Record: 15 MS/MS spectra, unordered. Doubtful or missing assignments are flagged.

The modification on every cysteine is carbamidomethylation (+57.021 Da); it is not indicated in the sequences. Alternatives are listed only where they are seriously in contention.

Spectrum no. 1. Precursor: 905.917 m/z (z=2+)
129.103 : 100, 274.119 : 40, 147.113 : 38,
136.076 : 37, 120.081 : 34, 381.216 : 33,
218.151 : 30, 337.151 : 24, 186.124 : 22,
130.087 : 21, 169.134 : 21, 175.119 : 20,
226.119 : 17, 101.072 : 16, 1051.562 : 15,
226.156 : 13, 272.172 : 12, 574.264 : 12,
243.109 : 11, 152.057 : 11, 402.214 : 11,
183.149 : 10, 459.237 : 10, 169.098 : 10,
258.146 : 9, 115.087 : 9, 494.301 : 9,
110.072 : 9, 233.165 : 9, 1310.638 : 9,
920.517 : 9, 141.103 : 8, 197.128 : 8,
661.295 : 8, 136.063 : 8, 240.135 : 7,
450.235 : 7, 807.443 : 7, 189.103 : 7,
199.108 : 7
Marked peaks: 101.072 is Q immonium; 120.081 is F immonium; 129.103 is y1-H2O; 130.087 is y1-NH3; 136.076 is Y immonium; 147.113 is y1; 186.124 is int. GK; 218.151 is y2; 243.109 is int. NQ; 274.119 is b3-H3PO4; 381.216 is y3; 402.214 is b4-H3PO4; 459.237 is b5-H3PO4; 494.301 is y4; 574.264 is b6-H3PO4; 661.295 is b7-H3PO4; 807.443 is y7; 1051.562 is y9; 1310.638 is y12
Ranked matches:
  S(+79.97)FGKGDSPFANQIYAK selected as M+1 - 0.95
Taxon: Neurospora crassa | Observed mass: 1809.819 Da (M+1 peak)

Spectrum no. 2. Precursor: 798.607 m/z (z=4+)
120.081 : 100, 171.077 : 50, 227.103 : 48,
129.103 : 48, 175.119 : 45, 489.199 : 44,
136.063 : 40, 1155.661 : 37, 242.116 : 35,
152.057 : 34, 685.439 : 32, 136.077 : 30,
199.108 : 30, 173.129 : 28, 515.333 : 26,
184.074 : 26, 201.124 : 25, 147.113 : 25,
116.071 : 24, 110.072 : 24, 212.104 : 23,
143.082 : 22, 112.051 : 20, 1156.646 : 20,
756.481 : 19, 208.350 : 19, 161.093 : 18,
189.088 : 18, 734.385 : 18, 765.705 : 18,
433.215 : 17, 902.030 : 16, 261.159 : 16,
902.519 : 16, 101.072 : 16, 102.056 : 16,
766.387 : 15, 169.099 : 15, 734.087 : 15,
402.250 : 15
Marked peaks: 101.072 is a1; 102.056 is E immonium; 120.081 is F immonium; 175.119 is y1; 212.104 is b2-H2O; 402.250 is y3; 489.199 is int. PEFD; 515.333 is y4; 685.439 is y6; 756.481 is y7; 1155.661 is y11
Ranked matches:
  QTTMMS(+79.97)NASDDTAIPEFDPNSTAGILVQR selected as M+1 - 0.15
  QT(+79.97)TMMSNASDDTAIPEFDPNSTAGILVQR selected as M+1 - 0.15
  QTTMMSNAS(+79.97)DDTAIPEFDPNSTAGILVQR selected as M+1 - 0.10
  QTT(+79.97)MMSNASDDTAIPEFDPNSTAGILVQR selected as M+1 - 0.10
The peaks do not settle the modification site.
Observed mass: 3190.399 Da (M+1 peak)

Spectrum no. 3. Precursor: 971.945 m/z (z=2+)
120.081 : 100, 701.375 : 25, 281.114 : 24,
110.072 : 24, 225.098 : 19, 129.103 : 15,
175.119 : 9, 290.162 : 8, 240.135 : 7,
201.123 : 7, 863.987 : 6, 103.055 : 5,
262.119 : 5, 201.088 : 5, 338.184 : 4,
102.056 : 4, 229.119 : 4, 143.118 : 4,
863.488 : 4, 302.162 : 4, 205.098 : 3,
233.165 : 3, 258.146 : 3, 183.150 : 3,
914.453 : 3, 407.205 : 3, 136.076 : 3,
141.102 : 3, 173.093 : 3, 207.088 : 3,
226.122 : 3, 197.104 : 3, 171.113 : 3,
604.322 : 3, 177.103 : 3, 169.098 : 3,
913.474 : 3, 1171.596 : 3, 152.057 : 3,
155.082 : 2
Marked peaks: 110.072 is H immonium; 120.081 is F immonium; 143.118 is int. GL-CO; 155.082 is int. PG; 171.113 is int. GL; 175.119 is y1; 177.103 is int. GF-CO; 197.104 is a2; 201.123 is int. SI; 205.098 is int. GF; 207.088 is b2-H2O; 225.098 is b2; 240.135 is int. SGL-H2O; 258.146 is int. SGL; 338.184 is b3; 407.205 is b4-H2O; 604.322 is y6; 701.375 is y7; 914.453 is y10-H3PO4; 1171.596 is y13-H3PO4
Ranked matches:
  HSISFTSGLSGS(+79.97)PPGAGFR selected as M+1 - 0.65
  HSISFTSGLS(+79.97)GSPPGAGFR selected as M+1 - 0.20
The peaks do not settle the modification site.
Taxon: Neurospora crassa | Observed mass: 1941.875 Da (M+1 peak)

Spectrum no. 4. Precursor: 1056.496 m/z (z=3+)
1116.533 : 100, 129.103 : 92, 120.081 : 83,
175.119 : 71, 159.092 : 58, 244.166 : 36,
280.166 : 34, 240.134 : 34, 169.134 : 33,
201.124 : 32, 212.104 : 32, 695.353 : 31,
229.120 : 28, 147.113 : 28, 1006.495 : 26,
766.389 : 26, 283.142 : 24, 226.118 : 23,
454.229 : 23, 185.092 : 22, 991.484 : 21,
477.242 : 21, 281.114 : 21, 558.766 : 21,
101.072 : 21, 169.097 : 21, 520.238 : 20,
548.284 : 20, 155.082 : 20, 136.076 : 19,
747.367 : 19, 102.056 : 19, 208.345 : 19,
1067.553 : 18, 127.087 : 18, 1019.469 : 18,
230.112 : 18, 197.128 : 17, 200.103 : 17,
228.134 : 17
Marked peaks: 101.072 is Q immonium; 102.056 is a1; 120.081 is F immonium; 159.092 is W immonium; 175.119 is y1; 520.238 is y4; 558.766 is y10 2+; 747.367 is y6; 1019.469 is y9; 1116.533 is y10
Ranked matches:
  ES(+79.97)PVTPVKVNFQSDGWAQPSNANIETDR selected as M+1 - 0.30
  ESPVT(+79.97)PVKVNFQSDGWAQPSNANIETDR selected as M+1 - 0.30
The peaks do not settle the modification site.
Observed mass: 3166.466 Da (M+1 peak)

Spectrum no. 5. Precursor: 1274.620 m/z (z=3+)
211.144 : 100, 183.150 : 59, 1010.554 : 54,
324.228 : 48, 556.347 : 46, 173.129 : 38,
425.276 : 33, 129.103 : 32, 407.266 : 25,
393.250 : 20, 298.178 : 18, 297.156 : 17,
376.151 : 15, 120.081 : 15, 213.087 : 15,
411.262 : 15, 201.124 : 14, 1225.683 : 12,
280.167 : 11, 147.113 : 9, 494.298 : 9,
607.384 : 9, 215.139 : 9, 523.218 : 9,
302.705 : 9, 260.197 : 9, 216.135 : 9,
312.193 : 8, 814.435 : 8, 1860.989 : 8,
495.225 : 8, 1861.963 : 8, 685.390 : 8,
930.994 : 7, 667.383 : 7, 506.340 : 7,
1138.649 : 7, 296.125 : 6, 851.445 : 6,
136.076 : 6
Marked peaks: 120.081 is F immonium; 129.103 is y1-H2O; 136.076 is Y immonium; 147.113 is y1; 173.129 is a2; 183.150 is int. IP-CO; 201.124 is b2; 211.144 is int. IP; 213.087 is int. PD; 215.139 is int. LT; 216.135 is int. SK; 260.197 is y2; 280.167 is b3-H2O; 297.156 is int. PAQ; 298.178 is b3; 312.193 is int. LTP; 324.228 is int. IPL; 376.151 is int. PDY; 393.250 is b4-H2O; 411.262 is b4; 425.276 is int. PLLT; 506.340 is b5-H2O; 523.218 is int. PDYF; 556.347 is y5; 607.384 is b6-H2O; 667.383 is y6-H2O; 685.390 is y6; 814.435 is y7; 930.994 is y16 2+; 1010.554 is y9; 1138.649 is y10; 1225.683 is y11; 1860.989 is y16
Ranked matches:
  SIPLLTPES(+79.97)PTDNNNNTAPDYFLSKPVEEPAQLK selected as M+2 - 0.45
  SIPLLT(+79.97)PESPTDNNNNTAPDYFLSKPVEEPAQLK selected as M+2 - 0.20
  SIPLLTPESPTDNNNNT(+79.97)APDYFLSKPVEEPAQLK selected as M+2 - 0.10
  SIPLLTPESPT(+79.97)DNNNNTAPDYFLSKPVEEPAQLK selected as M+2 - 0.05
The peaks do not settle the modification site.
Taxon: Neurospora crassa | Observed mass: 3820.838 Da (M+2 peak)

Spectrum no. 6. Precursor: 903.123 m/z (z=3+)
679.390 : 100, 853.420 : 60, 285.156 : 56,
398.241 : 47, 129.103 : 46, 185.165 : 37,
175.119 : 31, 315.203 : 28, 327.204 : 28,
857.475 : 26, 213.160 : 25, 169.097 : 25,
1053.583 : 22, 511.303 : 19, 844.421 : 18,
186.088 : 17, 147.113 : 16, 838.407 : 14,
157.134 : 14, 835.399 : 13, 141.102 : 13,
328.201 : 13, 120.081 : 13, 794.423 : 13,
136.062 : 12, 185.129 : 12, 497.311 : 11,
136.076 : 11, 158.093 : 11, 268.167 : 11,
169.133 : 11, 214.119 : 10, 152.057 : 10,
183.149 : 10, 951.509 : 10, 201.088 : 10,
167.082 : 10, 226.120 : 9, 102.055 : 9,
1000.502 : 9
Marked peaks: 102.055 is E immonium; 129.103 is y1-H2O; 147.113 is y1; 185.165 is a2; 213.160 is b2; 214.119 is int. VGG; 268.167 is int. PAV; 285.156 is int. VNA; 315.203 is y3; 327.204 is b3; 398.241 is b4; 497.311 is b5; 857.475 is y8
Ranked matches:
  IVNAVLPAVGGS(+79.97)VTNT(+79.97)PVPSKTEPAK selected as M+1 - 0.45
  IVNAVLPAVGGSVT(+79.97)NT(+79.97)PVPSKTEPAK selected as M+1 - 0.35
  IVNAVLPAVGGS(+79.97)VT(+79.97)NTPVPSKTEPAK selected as M+1 - 0.10
The peaks do not settle the modification site.
Taxon: Neurospora crassa | Observed mass: 2706.347 Da (M+1 peak)

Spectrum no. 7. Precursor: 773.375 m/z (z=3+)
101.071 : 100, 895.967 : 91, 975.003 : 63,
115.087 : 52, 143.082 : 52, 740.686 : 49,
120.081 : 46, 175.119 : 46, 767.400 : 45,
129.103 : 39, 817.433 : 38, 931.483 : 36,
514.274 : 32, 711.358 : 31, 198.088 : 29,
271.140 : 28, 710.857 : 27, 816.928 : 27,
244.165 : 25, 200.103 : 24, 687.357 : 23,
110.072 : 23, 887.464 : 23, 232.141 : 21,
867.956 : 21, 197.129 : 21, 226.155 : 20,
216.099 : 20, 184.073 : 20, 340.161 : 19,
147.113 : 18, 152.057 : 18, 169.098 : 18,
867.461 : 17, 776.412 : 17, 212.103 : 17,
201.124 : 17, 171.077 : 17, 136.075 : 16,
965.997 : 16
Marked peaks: 101.071 is Q immonium; 110.072 is H immonium; 115.087 is a2; 143.082 is b2; 175.119 is y1; 198.088 is int. QS-H2O; 200.103 is int. AQ; 201.124 is int. TV; 216.099 is int. QS; 232.141 is y2; 271.140 is b3; 340.161 is b4-H2O; 514.274 is y5-H3PO4; 710.857 is y13-H3PO4 2+; 711.358 is y13-H3PO4 2+ M+1; 767.400 is y14-H3PO4 2+; 816.928 is y15-H3PO4 2+; 817.433 is y15-H3PO4 2+ M+1; 867.461 is y16-H3PO4 2+; 867.956 is y16-H3PO4 2+ M+1; 895.967 is y17-H3PO4 2+; 931.483 is y18-H3PO4 2+; 975.003 is y19-H3PO4 2+
Ranked matches:
  AAQSAGTVLSNSPIRHDS(+79.97)VNGR selected as M+1 - 0.85
  AAQSAGTVLSNS(+79.97)PIRHDSVNGR selected as M+1 - 0.10
The peaks do not settle the modification site.
Taxon: Neurospora crassa | Observed mass: 2317.103 Da (M+1 peak)

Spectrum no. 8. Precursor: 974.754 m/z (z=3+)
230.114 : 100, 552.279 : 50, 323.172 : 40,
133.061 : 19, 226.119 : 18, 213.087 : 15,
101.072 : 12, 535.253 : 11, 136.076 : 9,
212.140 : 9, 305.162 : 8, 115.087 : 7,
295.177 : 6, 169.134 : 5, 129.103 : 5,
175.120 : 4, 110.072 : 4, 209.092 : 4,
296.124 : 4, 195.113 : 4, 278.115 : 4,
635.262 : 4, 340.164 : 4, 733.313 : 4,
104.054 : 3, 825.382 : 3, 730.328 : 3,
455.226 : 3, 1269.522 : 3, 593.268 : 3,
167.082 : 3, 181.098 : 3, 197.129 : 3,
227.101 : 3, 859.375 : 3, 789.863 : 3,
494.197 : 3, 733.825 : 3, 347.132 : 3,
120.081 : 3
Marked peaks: 101.072 is Q immonium; 104.054 is M immonium; 110.072 is H immonium; 133.061 is y1; 136.076 is Y immonium; 169.134 is int. PV-CO; 195.113 is int. PP; 197.129 is int. PV; 209.092 is int. PE-H2O; 213.087 is y2-NH3; 226.119 is int. QP; 227.101 is int. PE; 230.114 is y2; 278.115 is int. YN; 323.172 is int. QPP; 340.164 is y3-H2O; 455.226 is y4; 494.197 is b5; 535.253 is y5-NH3; 552.279 is y5; 593.268 is b6; 635.262 is b12-H3PO4 2+; 730.328 is b7; 789.863 is b15-H3PO4 2+; 825.382 is b16-H3PO4 2+; 859.375 is b8; 1269.522 is b12-H3PO4
Ranked matches:
  GPSHDVHEDPES(+79.97)PVLAYNSMQPPQPN - 0.90
Taxon: Neurospora crassa | Observed mass: 2921.240 Da

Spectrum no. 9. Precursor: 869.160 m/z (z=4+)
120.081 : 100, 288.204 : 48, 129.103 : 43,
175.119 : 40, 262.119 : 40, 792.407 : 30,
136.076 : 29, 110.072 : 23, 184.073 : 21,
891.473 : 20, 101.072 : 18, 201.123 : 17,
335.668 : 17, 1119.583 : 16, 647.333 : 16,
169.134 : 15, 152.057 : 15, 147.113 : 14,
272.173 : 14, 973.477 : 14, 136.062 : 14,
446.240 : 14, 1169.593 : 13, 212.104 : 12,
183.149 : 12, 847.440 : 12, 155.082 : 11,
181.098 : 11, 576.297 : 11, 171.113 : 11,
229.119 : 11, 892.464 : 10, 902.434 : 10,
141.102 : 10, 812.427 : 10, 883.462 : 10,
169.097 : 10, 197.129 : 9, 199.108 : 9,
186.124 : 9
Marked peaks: 101.072 is Q immonium; 110.072 is H immonium; 175.119 is y1; 288.204 is y2; 446.240 is b9 2+; 576.297 is y11-H2O 2+; 792.407 is b8; 891.473 is b9; 902.434 is y8; 973.477 is y9; 1119.583 is b11; 1169.593 is y11
Ranked matches:
  RPASGPPEVIDLTQGSNNSAGSS(+79.97)PVATSSHSDIR selected as M+2 - 0.30
  RPASGPPEVIDLTQGSNNS(+79.97)AGSSPVATSSHSDIR selected as M+2 - 0.10
  RPASGPPEVIDLTQGSNNSAGS(+79.97)SPVATSSHSDIR selected as M+2 - 0.05
  RPASGPPEVIDLTQGS(+79.97)NNSAGSSPVATSSHSDIR selected as M+2 - 0.05
The peaks do not settle the modification site.
Observed mass: 3472.611 Da (M+2 peak)

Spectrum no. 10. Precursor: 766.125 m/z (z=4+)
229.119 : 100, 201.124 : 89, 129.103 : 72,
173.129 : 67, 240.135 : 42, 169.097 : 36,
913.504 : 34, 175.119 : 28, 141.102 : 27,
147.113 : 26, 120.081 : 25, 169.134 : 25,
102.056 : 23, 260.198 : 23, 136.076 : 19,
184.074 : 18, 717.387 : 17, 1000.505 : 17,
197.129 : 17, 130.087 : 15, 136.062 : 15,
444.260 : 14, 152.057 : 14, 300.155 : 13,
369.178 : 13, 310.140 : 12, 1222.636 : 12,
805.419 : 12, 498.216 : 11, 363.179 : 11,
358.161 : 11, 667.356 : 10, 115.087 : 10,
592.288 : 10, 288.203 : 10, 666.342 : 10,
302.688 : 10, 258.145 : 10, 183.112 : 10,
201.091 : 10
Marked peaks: 102.056 is E immonium; 129.103 is y1-H2O; 130.087 is y1-NH3; 147.113 is y1; 201.124 is a2; 229.119 is b2; 240.135 is int. APA; 260.198 is y2; 300.155 is b3; 369.178 is int. EAPA; 717.387 is y6; 913.504 is y8; 1222.636 is y11-H3PO4
Ranked matches:
  VEAPAAEEKIEVSEEKPET(+79.97)PVAQEEIK selected as M+2 - 0.85
Taxon: Neurospora crassa | Observed mass: 3060.471 Da (M+2 peak)

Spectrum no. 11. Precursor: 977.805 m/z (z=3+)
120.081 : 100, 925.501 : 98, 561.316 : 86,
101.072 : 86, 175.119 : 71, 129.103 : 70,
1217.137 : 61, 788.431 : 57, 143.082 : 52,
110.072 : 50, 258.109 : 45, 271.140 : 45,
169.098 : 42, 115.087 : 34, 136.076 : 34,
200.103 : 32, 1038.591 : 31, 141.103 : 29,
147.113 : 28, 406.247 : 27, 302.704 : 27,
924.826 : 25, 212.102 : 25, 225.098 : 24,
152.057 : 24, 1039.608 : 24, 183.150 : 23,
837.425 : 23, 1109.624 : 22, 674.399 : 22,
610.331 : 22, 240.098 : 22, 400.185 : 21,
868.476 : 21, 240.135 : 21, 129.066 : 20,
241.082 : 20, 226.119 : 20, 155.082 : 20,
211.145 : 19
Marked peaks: 101.072 is Q immonium; 110.072 is H immonium; 115.087 is a2; 120.081 is F immonium; 129.066 is int. AG; 136.076 is Y immonium; 141.103 is int. PA-CO; 143.082 is b2; 155.082 is int. PG; 169.098 is int. PA; 175.119 is y1; 183.150 is int. LP-CO; 200.103 is int. AQ; 211.145 is int. LP; 240.098 is int. QE-H2O; 258.109 is int. QE; 271.140 is b3; 400.185 is b4; 561.316 is y5; 674.399 is y6; 868.476 is y8; 925.501 is y9; 1038.591 is y10; 1109.624 is y11; 1217.137 is y26-H3PO4 2+
Ranked matches:
  AAQEPS(+79.97)YQRPGSAAGGAAAAIGGHLPAFAR selected as M+1 - 0.50
  AAQEPSYQRPGS(+79.97)AAGGAAAAIGGHLPAFAR selected as M+1 - 0.40
The peaks do not settle the modification site.
Taxon: Neurospora crassa | Observed mass: 2930.393 Da (M+1 peak)

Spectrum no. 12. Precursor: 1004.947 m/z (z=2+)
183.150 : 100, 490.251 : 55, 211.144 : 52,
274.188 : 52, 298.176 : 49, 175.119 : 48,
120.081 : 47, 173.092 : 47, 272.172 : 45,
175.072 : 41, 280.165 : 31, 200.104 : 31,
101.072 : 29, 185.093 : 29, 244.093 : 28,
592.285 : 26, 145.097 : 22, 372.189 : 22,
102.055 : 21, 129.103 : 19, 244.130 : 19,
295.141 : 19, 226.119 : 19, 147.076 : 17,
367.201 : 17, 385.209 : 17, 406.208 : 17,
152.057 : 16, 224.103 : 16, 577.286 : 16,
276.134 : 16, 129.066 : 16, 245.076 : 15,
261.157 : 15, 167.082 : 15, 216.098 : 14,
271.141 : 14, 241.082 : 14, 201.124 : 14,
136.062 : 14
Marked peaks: 101.072 is Q immonium; 120.081 is F immonium; 145.097 is a2; 173.092 is b2; 175.072 is y2-H2O; 226.119 is b3-H2O; 244.130 is b3; 271.141 is int. AAQ; 280.165 is int. SPI-H2O; 298.176 is int. SPI; 372.189 is b4; 385.209 is int. SPIS; 490.251 is y5; 577.286 is y6
Ranked matches:
  TAAQFSVS(+79.97)PSTFQSPISSS - 0.50
  TAAQFSVSPS(+79.97)TFQSPISSS - 0.10
The peaks do not settle the modification site.
Observed mass: 2007.879 Da

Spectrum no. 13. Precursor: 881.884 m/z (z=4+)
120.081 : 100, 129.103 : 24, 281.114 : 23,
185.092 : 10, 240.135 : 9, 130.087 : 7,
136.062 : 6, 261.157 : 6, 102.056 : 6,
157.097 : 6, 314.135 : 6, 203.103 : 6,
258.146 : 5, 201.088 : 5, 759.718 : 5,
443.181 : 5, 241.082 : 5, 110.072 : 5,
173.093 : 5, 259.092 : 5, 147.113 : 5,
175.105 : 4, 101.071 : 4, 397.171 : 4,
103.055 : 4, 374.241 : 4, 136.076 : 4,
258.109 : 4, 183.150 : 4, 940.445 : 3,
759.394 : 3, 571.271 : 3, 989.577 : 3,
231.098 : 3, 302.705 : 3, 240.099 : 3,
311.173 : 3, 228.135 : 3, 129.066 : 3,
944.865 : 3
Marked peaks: 101.071 is Q immonium; 102.056 is E immonium; 110.072 is H immonium; 129.103 is y1-H2O; 130.087 is y1-NH3; 147.113 is y1; 173.093 is y3-H2O 2+; 175.105 is a2; 185.092 is b2-H2O; 203.103 is b2; 258.146 is y2-H2O; 314.135 is b3-H2O; 443.181 is b4-H2O
Ranked matches:
  TTEEQPSEEKPLEEKPAEEETVHEDTS(+79.97)SEK selected as M+2 - 0.15
  TTEEQPSEEKPLEEKPAEEETVHEDTSS(+79.97)EK selected as M+2 - 0.15
  TTEEQPSEEKPLEEKPAEEETVHEDT(+79.97)SSEK selected as M+2 - 0.10
  TTEEQPSEEKPLEEKPAEEET(+79.97)VHEDTSSEK selected as M+2 - 0.10
The peaks do not settle the modification site.
Observed mass: 3523.507 Da (M+2 peak)

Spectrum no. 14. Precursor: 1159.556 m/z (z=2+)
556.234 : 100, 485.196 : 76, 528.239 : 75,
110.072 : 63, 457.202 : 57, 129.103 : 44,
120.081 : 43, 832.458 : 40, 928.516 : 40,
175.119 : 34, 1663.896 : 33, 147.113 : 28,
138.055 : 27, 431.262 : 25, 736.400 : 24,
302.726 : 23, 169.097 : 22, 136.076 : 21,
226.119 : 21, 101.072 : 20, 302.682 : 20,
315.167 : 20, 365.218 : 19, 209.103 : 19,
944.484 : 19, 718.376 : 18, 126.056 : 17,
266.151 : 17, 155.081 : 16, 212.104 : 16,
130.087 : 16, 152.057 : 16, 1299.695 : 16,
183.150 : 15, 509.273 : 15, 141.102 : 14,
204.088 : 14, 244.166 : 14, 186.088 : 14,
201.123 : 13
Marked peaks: 101.072 is Q immonium; 110.072 is H immonium; 120.081 is F immonium; 129.103 is y1-H2O; 130.087 is y1-NH3; 141.102 is int. AP-CO; 147.113 is y1; 169.097 is int. AP; 186.088 is int. GQ; 201.123 is int. LS; 209.103 is int. HA; 226.119 is int. QP; 266.151 is int. APP; 315.167 is int. SVQ; 365.218 is int. PPAV; 431.262 is y4; 485.196 is b4-H3PO4; 509.273 is int. PPAVGS; 556.234 is b5-H3PO4; 718.376 is y7; 832.458 is y17 2+; 928.516 is y9; 1299.695 is y13; 1663.896 is y17
Ranked matches:
  MS(+79.97)FHAPPAVGSVQPLSAEGQVK selected as M+1 - 0.90
Taxon: Neurospora crassa | Observed mass: 2317.097 Da (M+1 peak)

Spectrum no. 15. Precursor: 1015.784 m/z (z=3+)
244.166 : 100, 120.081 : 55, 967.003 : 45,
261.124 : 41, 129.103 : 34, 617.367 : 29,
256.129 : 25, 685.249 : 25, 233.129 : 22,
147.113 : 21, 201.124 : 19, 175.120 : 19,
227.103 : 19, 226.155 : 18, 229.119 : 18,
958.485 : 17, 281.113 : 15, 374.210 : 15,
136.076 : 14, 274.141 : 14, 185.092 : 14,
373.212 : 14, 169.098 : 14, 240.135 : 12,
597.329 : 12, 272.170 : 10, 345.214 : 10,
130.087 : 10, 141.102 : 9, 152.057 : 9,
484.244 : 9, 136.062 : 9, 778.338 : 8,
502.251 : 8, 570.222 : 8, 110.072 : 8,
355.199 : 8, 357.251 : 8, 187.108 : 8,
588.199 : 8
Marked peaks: 129.103 is y1-H2O; 130.087 is y1-NH3; 136.076 is Y immonium; 147.113 is y1; 185.092 is b2-H2O; 226.155 is y2-H2O; 244.166 is y2; 256.129 is b3-H2O; 274.141 is b3; 345.214 is a4; 355.199 is b4-H2O; 357.251 is y3; 373.212 is b4; 374.210 is int. IPY; 570.222 is int. PPEMD; 588.199 is int. PEMDD; 617.367 is y5; 685.249 is int. PPEMDD
Ranked matches:
  TTAVVEPPEMDDPEVEYDS(+79.97)EIPYIPK selected as M+2 - 0.50
  TTAVVEPPEMDDPEVEY(+79.97)DSEIPYIPK selected as M+2 - 0.10
The peaks do not settle the modification site.
Observed mass: 3044.330 Da (M+2 peak)

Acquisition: Source organism: Neurospora crassa. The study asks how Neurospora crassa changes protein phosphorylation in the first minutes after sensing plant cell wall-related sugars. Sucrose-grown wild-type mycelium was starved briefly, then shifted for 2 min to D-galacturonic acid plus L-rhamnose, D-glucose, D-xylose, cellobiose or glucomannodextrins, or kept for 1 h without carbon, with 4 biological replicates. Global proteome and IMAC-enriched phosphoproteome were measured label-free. The enzyme used for digestion was trypsin. These spectra were measured on Q Exactive.